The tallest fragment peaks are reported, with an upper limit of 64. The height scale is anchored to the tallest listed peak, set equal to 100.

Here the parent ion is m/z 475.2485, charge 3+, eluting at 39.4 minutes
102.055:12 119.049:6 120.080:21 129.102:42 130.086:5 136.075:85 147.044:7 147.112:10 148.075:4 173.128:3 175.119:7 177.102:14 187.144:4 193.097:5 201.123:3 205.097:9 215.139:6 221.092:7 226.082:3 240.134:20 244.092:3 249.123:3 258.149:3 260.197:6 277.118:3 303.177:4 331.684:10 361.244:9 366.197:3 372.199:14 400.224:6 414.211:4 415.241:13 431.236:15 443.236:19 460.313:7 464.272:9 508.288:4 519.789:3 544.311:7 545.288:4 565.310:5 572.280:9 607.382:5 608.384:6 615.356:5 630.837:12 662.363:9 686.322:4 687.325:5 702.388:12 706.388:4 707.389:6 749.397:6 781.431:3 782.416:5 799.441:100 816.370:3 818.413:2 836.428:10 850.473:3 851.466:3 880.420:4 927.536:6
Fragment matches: y1 +R = 175.12, y2 +Q = 303.18, y3 +Q = 431.24, y5 +AI = 615.36, y6 +S = 702.39, y7 +P = 799.44, y7 2+ = 400.22, y8 +K = 927.54, y8 2+ = 464.27, y11 2+ +GFE = 630.84, b2 +YG = 221.09, b8 = 880.42, y3-NH3 = 414.21, y7-H2O = 781.43, y7-NH3 = 782.42, y9-H2O 2+ = 519.79, a2 = 193.10, int(GF-CO) = 177.10, int(GF) = 205.10, int(FE-CO) = 249.12, int(FE) = 277.12, E immonium = 102.06, F immonium = 120.08, Y immonium = 136.08
Top hit: YGFEKPSAIQQR
Match probability: 0.99
Modifications: none
Elemental formula: C64H98N18O19
Monoisotopic mass: 1422.7256 Da
Share of listed intensity explained: 55%
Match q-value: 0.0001
Neutral mass: 1422.724 Da

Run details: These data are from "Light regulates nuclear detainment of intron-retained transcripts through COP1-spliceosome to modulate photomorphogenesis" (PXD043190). Sample from Arabidopsis thaliana. Experimental condition: genotype: DCS3 overexpression (HA tag); treatment: immunoprecipitation bait DCS3 (HA tag). The sample was digested using trypsin. Mass spectrometer: Orbitrap Fusion. Fragmentation method: HCD.